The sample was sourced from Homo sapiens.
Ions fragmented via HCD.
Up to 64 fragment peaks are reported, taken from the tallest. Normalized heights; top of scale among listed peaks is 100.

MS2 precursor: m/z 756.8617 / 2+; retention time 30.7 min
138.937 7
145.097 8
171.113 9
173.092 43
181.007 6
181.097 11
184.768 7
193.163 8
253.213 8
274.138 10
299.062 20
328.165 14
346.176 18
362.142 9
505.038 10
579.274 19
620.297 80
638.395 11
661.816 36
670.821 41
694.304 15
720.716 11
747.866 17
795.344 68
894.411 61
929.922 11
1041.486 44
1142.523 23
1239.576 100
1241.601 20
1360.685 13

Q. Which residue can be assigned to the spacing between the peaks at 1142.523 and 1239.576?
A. The gap is 97.053, which matches proline (P), residue mass 97.053.

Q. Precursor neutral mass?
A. By the relation M = (m/z − 1.00728) × 2, M is 1511.709 Da.

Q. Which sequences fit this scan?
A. {"TATPTFVTDSESTR": "high, 99%"}

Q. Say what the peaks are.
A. 579.27: y5 | 694.30: y6 | 795.34: y7 | 894.41: y8 | 1041.49: y9 | 1142.52: y10 | 1239.58: y11 | 620.30: y11++ | 670.82: y12++ | 173.09: b2 | 274.14: b3 | 346.18: y3-NH3 | 661.82: y12-H2O++ | 145.10: a2 | 747.87: prec-H2O++

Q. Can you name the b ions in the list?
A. b2 and b3.

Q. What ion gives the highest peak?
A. The peak at m/z 1239.576 is y11: the last 11 residues (PTFVTDSESTR), charge 1+.